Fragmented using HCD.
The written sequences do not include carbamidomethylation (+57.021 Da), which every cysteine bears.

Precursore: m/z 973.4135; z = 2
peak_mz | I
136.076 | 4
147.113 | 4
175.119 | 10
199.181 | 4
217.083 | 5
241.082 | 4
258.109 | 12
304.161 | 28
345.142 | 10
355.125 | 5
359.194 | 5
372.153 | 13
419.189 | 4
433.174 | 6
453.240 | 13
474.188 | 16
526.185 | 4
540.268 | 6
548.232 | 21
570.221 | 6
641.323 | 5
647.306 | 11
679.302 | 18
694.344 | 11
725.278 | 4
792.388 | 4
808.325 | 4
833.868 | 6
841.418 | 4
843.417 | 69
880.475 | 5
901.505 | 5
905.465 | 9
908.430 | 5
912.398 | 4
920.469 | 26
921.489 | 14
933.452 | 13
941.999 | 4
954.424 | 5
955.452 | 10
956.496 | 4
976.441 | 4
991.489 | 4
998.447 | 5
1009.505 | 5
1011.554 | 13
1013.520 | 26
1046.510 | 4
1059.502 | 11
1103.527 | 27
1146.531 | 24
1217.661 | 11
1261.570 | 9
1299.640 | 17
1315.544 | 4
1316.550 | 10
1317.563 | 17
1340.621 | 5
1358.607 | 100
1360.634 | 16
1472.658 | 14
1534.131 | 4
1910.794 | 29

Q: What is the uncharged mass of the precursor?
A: The value is 1944.812 Da, the product of (m/z − 1.00728) and 2.

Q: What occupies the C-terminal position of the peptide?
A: The residue is arginine (R).

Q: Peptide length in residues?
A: A total of 17 residues.

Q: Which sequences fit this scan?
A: SEQENPDSSEPVVEDER
P(correct): 0.99

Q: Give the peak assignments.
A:
ion	m/z
y1	175.12
b2	217.08
int(EQ)	258.11
y2	304.16
b3	345.14
int(QEN)	372.15
y3	419.19
b4	474.19
int(PVVED)	540.27
y4	548.23
b5-H2O	570.22
y5	647.31
y7	843.42
y8-NH3	955.45
y9	1059.50
y10	1146.53
y11	1261.57
y12-H2O	1340.62
y12	1358.61
y13	1472.66

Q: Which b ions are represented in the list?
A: b2, b3 and b4.

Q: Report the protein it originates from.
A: Aspartyl/asparaginyl beta-hydroxylase (ASPH, Q12797), residues 231 to 247.